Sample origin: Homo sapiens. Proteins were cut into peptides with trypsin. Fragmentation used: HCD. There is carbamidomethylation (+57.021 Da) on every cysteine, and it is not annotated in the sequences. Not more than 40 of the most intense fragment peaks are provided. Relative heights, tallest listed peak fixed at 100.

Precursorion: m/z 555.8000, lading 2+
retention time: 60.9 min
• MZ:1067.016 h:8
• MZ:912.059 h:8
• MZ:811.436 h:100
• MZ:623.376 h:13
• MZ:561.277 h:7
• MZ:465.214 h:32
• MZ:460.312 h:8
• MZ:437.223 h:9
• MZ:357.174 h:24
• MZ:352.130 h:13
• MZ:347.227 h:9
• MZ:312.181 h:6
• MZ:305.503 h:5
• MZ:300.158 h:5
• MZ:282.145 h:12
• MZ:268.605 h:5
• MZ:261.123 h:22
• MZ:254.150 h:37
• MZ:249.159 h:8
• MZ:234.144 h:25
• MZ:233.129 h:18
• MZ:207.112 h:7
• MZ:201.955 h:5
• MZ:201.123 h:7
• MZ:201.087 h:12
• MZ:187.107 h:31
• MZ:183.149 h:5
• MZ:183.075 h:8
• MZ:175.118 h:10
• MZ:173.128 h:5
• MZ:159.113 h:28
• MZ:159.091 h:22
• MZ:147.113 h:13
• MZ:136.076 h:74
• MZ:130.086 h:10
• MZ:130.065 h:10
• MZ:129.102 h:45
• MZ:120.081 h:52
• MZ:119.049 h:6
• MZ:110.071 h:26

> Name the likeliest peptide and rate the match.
{"[Acetyl]-ASVGMYLISK": "90%"}

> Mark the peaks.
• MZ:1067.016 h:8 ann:unknown
• MZ:912.059 h:8 ann:unknown
• MZ:811.436 h:100 ann:y7
• MZ:623.376 h:13 ann:y5
• MZ:561.277 h:7 ann:unknown
• MZ:465.214 h:32 ann:int. GMYL
• MZ:460.312 h:8 ann:y4
• MZ:437.223 h:9 ann:unknown
• MZ:357.174 h:24 ann:b4
• MZ:352.130 h:13 ann:int. GMY
• MZ:347.227 h:9 ann:y3
• MZ:312.181 h:6 ann:unknown
• MZ:305.503 h:5 ann:unknown
• MZ:300.158 h:5 ann:b3
• MZ:282.145 h:12 ann:b3-H2O
• MZ:268.605 h:5 ann:unknown
• MZ:261.123 h:22 ann:unknown
• MZ:254.150 h:37 ann:unknown
• MZ:249.159 h:8 ann:unknown
• MZ:234.144 h:25 ann:y2
• MZ:233.129 h:18 ann:unknown
• MZ:207.112 h:7 ann:unknown
• MZ:201.955 h:5 ann:unknown
• MZ:201.123 h:7 ann:int. IS
• MZ:201.087 h:12 ann:b2
• MZ:187.107 h:31 ann:int. SV
• MZ:183.149 h:5 ann:unknown
• MZ:183.075 h:8 ann:b2-H2O
• MZ:175.118 h:10 ann:unknown
• MZ:173.128 h:5 ann:int. IS-CO
• MZ:159.113 h:28 ann:int. SV-CO
• MZ:159.091 h:22 ann:unknown
• MZ:147.113 h:13 ann:y1
• MZ:136.076 h:74 ann:imm. Y
• MZ:130.086 h:10 ann:y1-NH3
• MZ:130.065 h:10 ann:unknown
• MZ:129.102 h:45 ann:y1-H2O
• MZ:120.081 h:52 ann:unknown
• MZ:119.049 h:6 ann:unknown
• MZ:110.071 h:26 ann:unknown

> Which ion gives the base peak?
mz=811.436; ion=y7; description=the last 7 residues (GMYLISK), charge 1+

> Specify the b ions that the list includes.
b2, b3 and b4.

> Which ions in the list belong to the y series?
y1, y2, y3, y4, y5 and y7.